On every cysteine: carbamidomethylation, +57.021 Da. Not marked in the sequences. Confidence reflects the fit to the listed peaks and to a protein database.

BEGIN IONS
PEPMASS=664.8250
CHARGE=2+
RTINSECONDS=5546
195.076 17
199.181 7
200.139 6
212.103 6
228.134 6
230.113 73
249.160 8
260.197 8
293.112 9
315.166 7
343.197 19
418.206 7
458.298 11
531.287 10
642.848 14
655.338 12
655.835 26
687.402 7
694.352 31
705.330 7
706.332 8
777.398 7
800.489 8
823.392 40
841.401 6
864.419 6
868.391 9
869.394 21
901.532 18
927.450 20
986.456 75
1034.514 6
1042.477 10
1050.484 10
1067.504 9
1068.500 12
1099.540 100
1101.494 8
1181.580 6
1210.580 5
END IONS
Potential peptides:
1. TQLYEYLQN(deam)R (0.50)
2. TQLYEYLQ(deam)NR (0.45)
Species: Homo sapiens
Ions assigned (top candidate):
- y3, 418.21
- y4, 531.29
- y5, 694.35
- y6, 823.39
- y7, 986.46
- y8, 1099.54
- b2, 230.11
- b3, 343.20
- y9-17, 1210.58
- b2-18, 212.10
- internal-YE, 293.11

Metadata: The material is from Homo sapiens. Sample details: run type: fraction series; material: cell lysate tryptic digest; method: 2D SCX-RP UHPLC-MS/MS, long gradients; fraction: SCX 20 mM salt step. Enzyme: trypsin. Fragmentation type: HCD.